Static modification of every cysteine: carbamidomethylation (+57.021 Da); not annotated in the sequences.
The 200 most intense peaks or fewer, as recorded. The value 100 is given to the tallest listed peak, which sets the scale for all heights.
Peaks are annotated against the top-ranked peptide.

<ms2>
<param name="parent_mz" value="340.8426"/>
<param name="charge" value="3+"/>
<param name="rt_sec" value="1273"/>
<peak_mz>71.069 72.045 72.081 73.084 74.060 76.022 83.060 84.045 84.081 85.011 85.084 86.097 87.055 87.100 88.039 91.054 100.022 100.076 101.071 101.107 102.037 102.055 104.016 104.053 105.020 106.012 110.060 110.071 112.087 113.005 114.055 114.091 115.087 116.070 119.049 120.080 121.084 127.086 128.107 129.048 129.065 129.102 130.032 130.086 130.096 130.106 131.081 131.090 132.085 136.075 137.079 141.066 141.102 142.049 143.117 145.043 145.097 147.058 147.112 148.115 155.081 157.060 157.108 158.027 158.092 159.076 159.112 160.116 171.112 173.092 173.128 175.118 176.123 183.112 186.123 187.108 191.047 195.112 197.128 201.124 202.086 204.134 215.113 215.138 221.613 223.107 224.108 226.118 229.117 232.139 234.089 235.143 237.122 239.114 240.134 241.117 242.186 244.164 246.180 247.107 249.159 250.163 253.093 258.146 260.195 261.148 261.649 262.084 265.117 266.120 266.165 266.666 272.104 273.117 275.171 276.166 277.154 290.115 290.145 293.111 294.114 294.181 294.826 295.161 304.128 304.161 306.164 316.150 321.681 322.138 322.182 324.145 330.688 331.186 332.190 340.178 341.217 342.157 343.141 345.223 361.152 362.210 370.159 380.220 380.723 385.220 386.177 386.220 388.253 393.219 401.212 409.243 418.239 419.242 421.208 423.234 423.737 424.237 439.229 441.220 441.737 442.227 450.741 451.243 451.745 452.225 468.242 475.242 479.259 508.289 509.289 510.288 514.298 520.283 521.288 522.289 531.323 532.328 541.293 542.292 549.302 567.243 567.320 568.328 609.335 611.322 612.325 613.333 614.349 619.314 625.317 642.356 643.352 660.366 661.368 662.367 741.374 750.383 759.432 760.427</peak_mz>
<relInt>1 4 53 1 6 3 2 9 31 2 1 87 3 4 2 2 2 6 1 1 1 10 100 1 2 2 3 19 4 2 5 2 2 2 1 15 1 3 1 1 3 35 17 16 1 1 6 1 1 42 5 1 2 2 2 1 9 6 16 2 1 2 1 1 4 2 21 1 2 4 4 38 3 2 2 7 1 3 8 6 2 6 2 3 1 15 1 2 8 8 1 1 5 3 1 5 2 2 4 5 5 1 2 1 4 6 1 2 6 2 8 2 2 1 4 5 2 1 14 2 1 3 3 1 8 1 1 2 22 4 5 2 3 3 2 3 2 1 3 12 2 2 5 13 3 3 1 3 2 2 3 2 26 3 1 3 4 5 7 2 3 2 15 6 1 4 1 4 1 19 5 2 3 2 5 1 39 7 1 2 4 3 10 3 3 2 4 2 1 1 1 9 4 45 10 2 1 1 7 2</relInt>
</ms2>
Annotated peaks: 147.112 = y(1) | 74.060 = y(1)++ | 260.195 = y(2) | 531.323 = y(4) | 266.165 = y(4)++ | 660.366 = y(5) | 330.688 = y(5)++ | 759.432 = y(6) | 380.220 = y(6)++ | 262.084 = b(2) | 361.152 = b(3) | 129.102 = y(1)-H2O | 130.086 = y(1)-NH3 | 242.186 = y(2)-H2O | 514.298 = y(4)-NH3 | 642.356 = y(5)-H2O | 321.681 = y(5)-H2O++ | 343.141 = b(3)-H2O | 234.089 = a(2) | 385.220 = int DRL | 72.081 = imm(V) | 84.045 = imm(E-H2O) | 84.081 = imm(K-NH3) | 86.097 = imm(L/I) | 87.055 = imm(N) | 88.039 = imm(D) | 101.107 = imm(K) | 102.055 = imm(E) | 104.053 = imm(M) | 112.087 = imm(R-NH3) | 73.084 = imm(V) M+1 | 85.084 = imm(K-NH3) M+1 | 87.100 = imm(L/I) M+1 | 148.115 = y(1) M+1 | 266.666 = y(4)++ M+1 | 322.182 = y(5)-H2O++ M+1 | 331.186 = y(5)++ M+1 | 380.723 = y(6)++ M+1 | 532.328 = y(4) M+1 | 661.368 = y(5) M+1 | 662.367 = y(5) M+2
Ranked matches:
- M(+15.99)NVEDRLK [0.99]
PTMs: oxidation on M1
Chemical formula: C41H73N13O15S
Calculated mass: 1019.5070 Da
Cleavages seen: 5 of 7
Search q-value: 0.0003
From protein: MSH6 (MEDL_42206, A0A8S3TCT8)
Residues: 167-174
Taxon: Mytilus edulis
Neutral mass: 1019.506 Da

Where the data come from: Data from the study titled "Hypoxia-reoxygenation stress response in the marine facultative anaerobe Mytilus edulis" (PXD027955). Taxonomy: Mytilus edulis. Digestion: trypsin. Measurements were performed with Q Exactive as the instrument.